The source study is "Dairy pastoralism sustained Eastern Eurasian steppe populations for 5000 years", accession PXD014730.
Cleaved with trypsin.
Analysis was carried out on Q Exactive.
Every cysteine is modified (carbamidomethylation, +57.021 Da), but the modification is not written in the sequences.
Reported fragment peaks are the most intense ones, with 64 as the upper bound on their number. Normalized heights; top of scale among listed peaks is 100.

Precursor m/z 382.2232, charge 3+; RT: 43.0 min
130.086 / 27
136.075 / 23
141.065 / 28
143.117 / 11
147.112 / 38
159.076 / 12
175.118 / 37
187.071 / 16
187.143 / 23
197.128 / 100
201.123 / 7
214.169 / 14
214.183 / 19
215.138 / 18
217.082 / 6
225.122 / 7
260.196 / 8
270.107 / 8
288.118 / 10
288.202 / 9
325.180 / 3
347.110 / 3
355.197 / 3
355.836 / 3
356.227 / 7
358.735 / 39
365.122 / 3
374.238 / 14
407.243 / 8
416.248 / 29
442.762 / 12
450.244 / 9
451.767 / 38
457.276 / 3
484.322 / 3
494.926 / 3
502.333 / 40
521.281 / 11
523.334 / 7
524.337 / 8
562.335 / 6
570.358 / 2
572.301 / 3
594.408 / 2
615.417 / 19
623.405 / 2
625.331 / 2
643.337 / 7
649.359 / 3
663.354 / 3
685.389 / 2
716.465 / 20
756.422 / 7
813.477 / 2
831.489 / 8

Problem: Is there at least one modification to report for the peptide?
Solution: Yes, it has deamidation on N4.

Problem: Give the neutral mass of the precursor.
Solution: Neutral mass = 3 × (m/z − 1.00728) = 1143.648 Da.

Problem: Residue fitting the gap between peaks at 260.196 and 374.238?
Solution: They sit 114.042 apart, and that matches asparagine (N) (residue mass 114.043).

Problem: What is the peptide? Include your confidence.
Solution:
1) ELAN[Deamidated]TIKNIK | 99%

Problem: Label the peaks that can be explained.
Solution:
| m/z | ion |
|---|---|
| 130.086 | y1-NH3 |
| 147.112 | y1 |
| 159.076 | internal AN[Deamidated]-CO |
| 187.071 | internal AN[Deamidated] |
| 215.138 | a2 |
| 217.082 | internal N[Deamidated]T |
| 225.122 | b2-H2O |
| 260.196 | y2 |
| 270.107 | internal AN[Deamidated]T-H2O |
| 288.118 | internal AN[Deamidated]T |
| 356.227 | y3-H2O |
| 358.735 | y6++ |
| 374.238 | y3 |
| 407.243 | y7-H2O++ |
| 416.248 | y7++ |
| 442.762 | y8-H2O++ |
| 451.767 | y8++ |
| 457.276 | internal TIKN |
| 484.322 | y4-H2O |
| 502.333 | y4 |
| 615.417 | y5 |
| 716.465 | y6 |
| 813.477 | y7-H2O |
| 831.489 | y7 |